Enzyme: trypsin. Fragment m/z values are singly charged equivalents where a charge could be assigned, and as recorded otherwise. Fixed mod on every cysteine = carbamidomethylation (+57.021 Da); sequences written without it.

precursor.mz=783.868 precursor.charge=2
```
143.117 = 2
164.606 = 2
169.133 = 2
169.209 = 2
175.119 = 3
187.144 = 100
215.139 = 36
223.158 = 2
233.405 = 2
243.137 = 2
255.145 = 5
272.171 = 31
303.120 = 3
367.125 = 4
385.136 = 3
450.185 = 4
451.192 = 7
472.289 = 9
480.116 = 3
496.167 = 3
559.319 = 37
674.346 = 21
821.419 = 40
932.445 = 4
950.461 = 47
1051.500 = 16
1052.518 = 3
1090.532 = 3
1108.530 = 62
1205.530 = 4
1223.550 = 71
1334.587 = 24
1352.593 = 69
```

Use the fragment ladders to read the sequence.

For precursor m/z 783.868 and charge 2+: neutral mass 1565.721 Da.

From the C-terminus, the y series, with water plus one proton (19.018) as its origin:
y1 175.119: +156.101 = R
y2 272.171: +97.052 = P
y4 472.289: +200.118 = a gap, perhaps L/I + S, or T + V
y5 559.319: +87.030 = S
y6 674.346: +115.027 = D
y7 821.419: +147.073 = F
y8 950.461: +129.042 = E
y9 1051.500: +101.039 = T
y10 1108.530: +57.030 = G
y11 1223.550: +115.020 = D
y12 1352.593: +129.043 = E
The gap from the last y ion to the whole peptide (MH+) is 214.14, which corresponds to a gap, perhaps L/I + T

Result: [gap 214.14]EDGTEFDS[gap 200.118]PR, incomplete where a mass is shown.

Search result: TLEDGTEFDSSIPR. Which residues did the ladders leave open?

- TL: calculated 214.132, observed 214.14
- SI: calculated 200.116, observed 200.118
Peptide mass: 1565.721 Da (calculated).

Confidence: 99%
Fragment matches:
- 175.119: y1
- 187.144: a2
- 215.139: b2
- 255.145: y2-NH3
- 272.171: y2
- 472.289: y4
- 559.319: y5
- 674.346: y6
- 821.419: y7
- 932.445: y8-H2O
- 950.461: y8
- 1051.500: y9
- 1090.532: y10-H2O
- 1108.530: y10
- 1205.530: y11-H2O
- 1223.550: y11
- 1334.587: y12-H2O
- 1352.593: y12